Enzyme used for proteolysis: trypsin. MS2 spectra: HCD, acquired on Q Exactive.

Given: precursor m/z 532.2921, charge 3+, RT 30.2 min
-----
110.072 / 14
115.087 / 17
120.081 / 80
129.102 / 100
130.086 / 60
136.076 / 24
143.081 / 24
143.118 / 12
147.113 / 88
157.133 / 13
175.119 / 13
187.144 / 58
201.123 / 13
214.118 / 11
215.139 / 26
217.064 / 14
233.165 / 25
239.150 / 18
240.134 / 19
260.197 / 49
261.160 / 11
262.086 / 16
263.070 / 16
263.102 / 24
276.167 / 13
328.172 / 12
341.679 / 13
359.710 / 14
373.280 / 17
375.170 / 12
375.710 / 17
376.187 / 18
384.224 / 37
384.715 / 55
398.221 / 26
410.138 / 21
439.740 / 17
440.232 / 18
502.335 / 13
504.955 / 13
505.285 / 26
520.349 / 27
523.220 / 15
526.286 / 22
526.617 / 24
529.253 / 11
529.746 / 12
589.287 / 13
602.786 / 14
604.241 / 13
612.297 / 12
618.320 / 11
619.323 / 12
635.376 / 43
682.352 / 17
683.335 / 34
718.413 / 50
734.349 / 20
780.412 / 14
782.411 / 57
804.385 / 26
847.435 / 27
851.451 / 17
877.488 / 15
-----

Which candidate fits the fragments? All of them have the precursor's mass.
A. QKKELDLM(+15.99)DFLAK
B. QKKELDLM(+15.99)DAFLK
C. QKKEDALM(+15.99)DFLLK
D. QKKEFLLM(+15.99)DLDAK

Option C: QKKEDALM(+15.99)DFLLK. b and y ions with a match: 1 for A, 2 for B, 7 for C and 1 for D.

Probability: 99%
Labelled peaks: 120.081 b2-H2O++, 129.102 y1-H2O+, 130.086 y1-NH3+, 147.113 y1+, 187.144 y3++, 233.165 int. FL-CO, 239.150 b2-H2O+, 240.134 b2-NH3+, 260.197 y2+, 261.160 int. FL, 263.070 int. M(+15.99)D, 263.102 int. DF, 341.679 b6-H2O++, 373.280 y3+, 376.187 int. DFL, 398.221 b7-H2O++, 410.138 int. M(+15.99)DF, 439.740 y7-NH3++, 502.335 y4-H2O+, 520.349 y4+, 523.220 int. LM(+15.99)DF, 526.286 prec-H2O+++, 526.617 prec-NH3+++, 529.253 b9-H2O++, 529.746 b9-NH3++, 602.786 b10-H2O++, 612.297 b5-NH3+, 635.376 y5+, 682.352 b6-H2O+, 683.335 b6-NH3+, 718.413 y6-CH4SO+, 782.411 y6+, 877.488 y7-H2O+